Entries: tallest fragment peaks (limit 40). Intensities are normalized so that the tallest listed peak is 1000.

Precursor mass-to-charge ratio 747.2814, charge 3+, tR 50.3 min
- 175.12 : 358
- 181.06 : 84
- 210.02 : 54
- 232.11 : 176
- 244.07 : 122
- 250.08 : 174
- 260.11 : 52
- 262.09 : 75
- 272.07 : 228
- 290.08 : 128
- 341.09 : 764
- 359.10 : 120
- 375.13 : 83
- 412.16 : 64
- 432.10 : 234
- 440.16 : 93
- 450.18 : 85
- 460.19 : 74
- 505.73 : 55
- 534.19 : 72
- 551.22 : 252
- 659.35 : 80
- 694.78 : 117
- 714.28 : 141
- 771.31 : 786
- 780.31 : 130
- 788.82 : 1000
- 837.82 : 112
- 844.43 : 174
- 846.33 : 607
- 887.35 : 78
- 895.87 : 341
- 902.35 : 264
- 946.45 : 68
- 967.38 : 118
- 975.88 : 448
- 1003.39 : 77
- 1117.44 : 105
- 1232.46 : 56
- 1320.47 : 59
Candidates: {"EC(+57.02)C(+57.02)VDGMRDNTMGYTC(+57.02)DR": "99%"}
Modifications: carbamidomethylation on C2, carbamidomethylation on C3 and carbamidomethylation on C16
Molecular formula: C84H134N28O34S5
Monoisotopic mass: 2238.8221 Da
Matched intensity: 76%
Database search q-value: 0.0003
Order not shown by the fragments: E1-C2, G6-M7, C16-D17
Interpreted peaks: y1 at 175.12, y3 at 450.18, y4 at 551.22, y5 at 714.28, y6 at 771.31, y7 at 902.35, y8 at 1003.39, y9 at 1117.44, y10 at 1232.46, y11²⁺ at 694.78, y13²⁺ at 788.82, y14²⁺ at 846.33, y15²⁺ at 895.87, y16²⁺ at 975.88, b2 at 290.08, y4-NH3 at 534.19, y13-NH3²⁺ at 780.31, y14-NH3²⁺ at 837.82, y15-NH3²⁺ at 887.35, b2-H2O at 272.07, b3-H2O at 432.10, b11-H2O at 1320.47, a2 at 262.09, int C(+57.02)V-CO at 232.11, int C(+57.02)V at 260.11, int C(+57.02)VD at 375.13, int DGMR at 460.19

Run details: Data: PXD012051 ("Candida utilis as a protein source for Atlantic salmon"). The sample comes from Salmo salar. Sample conditions: material: blood plasma. Enzyme used for proteolysis: trypsin. The peptides were measured on Q Exactive.